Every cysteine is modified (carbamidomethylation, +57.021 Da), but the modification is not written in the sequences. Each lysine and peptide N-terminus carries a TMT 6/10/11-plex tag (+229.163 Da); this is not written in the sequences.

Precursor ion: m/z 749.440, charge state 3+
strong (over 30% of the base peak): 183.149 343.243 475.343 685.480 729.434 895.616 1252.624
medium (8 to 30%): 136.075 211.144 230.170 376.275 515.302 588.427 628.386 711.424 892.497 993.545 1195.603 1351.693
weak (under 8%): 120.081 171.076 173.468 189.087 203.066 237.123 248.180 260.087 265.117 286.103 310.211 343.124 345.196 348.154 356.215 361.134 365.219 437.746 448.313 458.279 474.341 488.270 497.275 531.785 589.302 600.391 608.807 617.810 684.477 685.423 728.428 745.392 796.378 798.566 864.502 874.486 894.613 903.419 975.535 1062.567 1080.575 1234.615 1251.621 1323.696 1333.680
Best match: DIGITYTSDGVPIPIVK (confidence 0.99)
Modifications: only the fixed ones | Share of listed intensity explained: 89% | From protein: Uncharacterized protein (CTHT_0006440, G0RYE8) | Location: 266-282 | Organism: Chaetomium thermophilum | Observed mass: 2245.298 Da
Assignments:
| m/z | ion |
|---|---|
| 685.480 | y4 |
| 895.616 | y6 |
| 475.343 | y2 |
| 343.243 | y4++ |
| 1252.624 | b10 |
| 729.434 | b5 |
| 183.149 | internal PI-CO |
| 628.386 | b4 |
| 376.275 | y1 |
| 892.497 | b6 |
| 211.144 | internal PI |
| 1351.693 | b11 |
| 136.075 | imm(Y) |
| 711.424 | b5-H2O |
| 993.545 | b7 |
| 1195.603 | b9 |
| 588.427 | y3 |
| 230.170 | intact tag |
| 515.302 | b3 |
| 1323.696 | a11 |
| 874.486 | b6-H2O |
| 600.391 | a4 |
| 458.279 | b2 |
| 975.535 | b7-H2O |
| 798.566 | y5 |
| 260.087 | internal SDG |
| 345.196 | b1 |
| 265.117 | internal TY |
| 361.134 | internal TSDG |
| 1080.575 | b8 |
| 310.211 | internal VPI |
| 864.502 | a6 |
| 237.123 | internal TY-CO |
| 203.066 | internal SD |
| 1234.615 | b10-H2O |
| 1062.567 | b8-H2O |
| 171.076 | internal TS-H2O |
| 1333.680 | b11-H2O |
| 448.313 | y6++ |
| 189.087 | internal TS |

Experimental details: The sample analysed here came from Thermochaetoides thermophila. Experimental condition: strain: CGMCC 3.17990; material: mycelium; medium: CCM medium; time: 3 days growth; temperature: 30, 50 and 55 °C mixed in one TMT set; fraction: 9. Cleavage enzyme: trypsin. The measurements used Q Exactive Plus as the mass spectrometer and HCD for fragmentation.